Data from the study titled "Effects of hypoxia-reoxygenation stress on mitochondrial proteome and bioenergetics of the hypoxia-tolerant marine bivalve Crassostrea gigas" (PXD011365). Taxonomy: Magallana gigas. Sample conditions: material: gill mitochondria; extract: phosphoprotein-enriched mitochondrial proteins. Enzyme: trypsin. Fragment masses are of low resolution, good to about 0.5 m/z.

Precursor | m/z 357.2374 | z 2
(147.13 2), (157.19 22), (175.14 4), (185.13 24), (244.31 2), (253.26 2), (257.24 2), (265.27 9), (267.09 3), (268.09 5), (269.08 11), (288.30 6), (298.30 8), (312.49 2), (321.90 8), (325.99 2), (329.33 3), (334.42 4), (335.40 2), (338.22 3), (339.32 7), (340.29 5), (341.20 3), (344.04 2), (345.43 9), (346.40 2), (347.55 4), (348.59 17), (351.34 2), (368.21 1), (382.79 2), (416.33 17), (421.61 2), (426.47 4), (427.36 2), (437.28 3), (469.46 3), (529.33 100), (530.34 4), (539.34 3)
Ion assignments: y(1)+ (175.14), y(2)+ (288.30), y(5)+ (529.33), y(5)++ (265.27), b(2)+ (185.13), b(6)+ (539.34), a(2)+ (157.19), y(5)+ M+1 (530.34)
Proposed peptide: AIAAVIR
Est. probability: 0.85
Lower-ranked matches: other, 0.15
Monoisotopic mass: 712.4596 Da | Precursor mass error: +1.0 ppm | Bonds covered: 3 of 6 | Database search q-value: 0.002